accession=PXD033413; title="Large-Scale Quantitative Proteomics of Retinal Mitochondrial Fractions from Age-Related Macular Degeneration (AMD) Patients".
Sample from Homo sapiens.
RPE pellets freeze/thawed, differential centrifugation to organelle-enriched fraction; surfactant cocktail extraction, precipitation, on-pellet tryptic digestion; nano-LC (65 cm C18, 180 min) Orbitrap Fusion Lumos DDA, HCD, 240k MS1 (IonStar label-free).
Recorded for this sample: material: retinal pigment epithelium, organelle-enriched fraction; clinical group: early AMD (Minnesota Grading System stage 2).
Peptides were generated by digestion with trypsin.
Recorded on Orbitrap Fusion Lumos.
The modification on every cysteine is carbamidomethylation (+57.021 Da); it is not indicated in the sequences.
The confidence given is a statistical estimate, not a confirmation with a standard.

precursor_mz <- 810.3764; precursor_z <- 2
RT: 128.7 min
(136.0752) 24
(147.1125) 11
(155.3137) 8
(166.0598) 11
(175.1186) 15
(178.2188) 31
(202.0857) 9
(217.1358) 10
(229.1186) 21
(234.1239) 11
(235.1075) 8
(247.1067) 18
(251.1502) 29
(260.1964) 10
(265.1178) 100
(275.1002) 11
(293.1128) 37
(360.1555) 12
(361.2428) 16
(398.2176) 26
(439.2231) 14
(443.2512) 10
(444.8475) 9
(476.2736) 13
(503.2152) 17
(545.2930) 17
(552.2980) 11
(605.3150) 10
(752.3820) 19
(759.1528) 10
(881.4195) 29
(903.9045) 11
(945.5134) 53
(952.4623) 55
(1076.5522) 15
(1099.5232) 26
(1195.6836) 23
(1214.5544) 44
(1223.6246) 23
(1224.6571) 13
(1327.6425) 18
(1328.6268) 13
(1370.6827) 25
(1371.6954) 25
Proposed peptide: EYLDFAEFEDTLK
Reliability: 0.99
PTMs: none | Formula: C75H106N14O26 | Mass error: -1.2 ppm | Intensity explained: 50% | Bonds covered: 11 of 12 | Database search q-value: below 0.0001 | Protein match: LisH domain-containing protein ARMC9 (ARMC9, Q7Z3E5) | Location: 17-29 | Neutral mass: 1618.738 Da | Order not shown by the fragments: E1-Y2
Labelled peaks: 136.08 = immonium Y | 147.11 = y1 | 229.12 = internal-LD | 260.20 = y2 | 265.12 = a2 | 275.10 = b2-H2O | 293.11 = b2 | 361.24 = y3 | 476.27 = y4 | 503.22 = b4-H2O | 605.32 = y5 | 752.38 = y6 | 881.42 = y7 | 952.46 = y8 | 1099.52 = y9 | 1214.55 = y10 | 1327.64 = y11